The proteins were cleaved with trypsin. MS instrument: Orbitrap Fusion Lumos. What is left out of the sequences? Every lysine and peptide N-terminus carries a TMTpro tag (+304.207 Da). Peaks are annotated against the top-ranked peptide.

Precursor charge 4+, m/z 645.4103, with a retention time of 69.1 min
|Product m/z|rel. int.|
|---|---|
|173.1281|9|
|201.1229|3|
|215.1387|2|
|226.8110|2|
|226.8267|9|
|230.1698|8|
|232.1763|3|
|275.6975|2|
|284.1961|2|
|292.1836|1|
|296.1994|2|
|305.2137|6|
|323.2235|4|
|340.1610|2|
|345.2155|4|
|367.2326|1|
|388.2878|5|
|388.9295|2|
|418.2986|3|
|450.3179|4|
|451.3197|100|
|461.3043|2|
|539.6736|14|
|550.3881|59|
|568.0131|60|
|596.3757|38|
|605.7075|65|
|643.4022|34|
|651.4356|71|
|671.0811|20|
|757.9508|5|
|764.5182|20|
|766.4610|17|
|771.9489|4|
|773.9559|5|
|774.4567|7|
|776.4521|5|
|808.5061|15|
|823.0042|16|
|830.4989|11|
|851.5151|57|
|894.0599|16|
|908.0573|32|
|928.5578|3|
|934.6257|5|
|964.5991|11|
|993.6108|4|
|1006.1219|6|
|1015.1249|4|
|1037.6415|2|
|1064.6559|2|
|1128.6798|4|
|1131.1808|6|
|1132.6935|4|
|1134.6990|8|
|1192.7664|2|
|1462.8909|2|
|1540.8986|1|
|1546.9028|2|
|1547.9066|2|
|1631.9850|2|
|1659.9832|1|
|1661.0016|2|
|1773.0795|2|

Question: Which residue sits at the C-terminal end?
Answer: Residue: lysine (K).

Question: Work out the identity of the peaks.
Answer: {"451.3197": "y1 +K", "550.3881": "y2 +V", "275.6975": "y2^2", "651.4356": "y3 +T", "764.5182": "y4 +L", "934.6257": "y6 +GL", "418.2986": "b1 +L", "345.2155": "b3^2 +RD", "1192.7664": "b5 +AK", "766.4610": "b9^2", "823.0042": "b10^2 +I", "851.5151": "b11^2 +G", "568.0131": "b11^3", "908.0573": "b12^2 +L", "605.7075": "b12^3", "964.5991": "b13^2 +L", "643.4022": "b13^3", "1015.1249": "b14^2 +T", "1064.6559": "b15^2 +V", "757.9508": "b9-NH3^2", "1006.1219": "b14-H2O^2", "173.1281": "internal TV-CO", "201.1229": "internal TV", "215.1387": "internal LT", "284.1961": "internal IGL", "340.1610": "internal PQGG", "305.2137": "intact tag"}

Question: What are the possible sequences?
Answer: LRDAKPQGGIGLLTVK [secure, 99%]

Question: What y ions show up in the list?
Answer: y1, y2, y3, y4 and y6.

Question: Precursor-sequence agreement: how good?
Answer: Theoretical m/z = 645.4111, thus error = -1.2 ppm.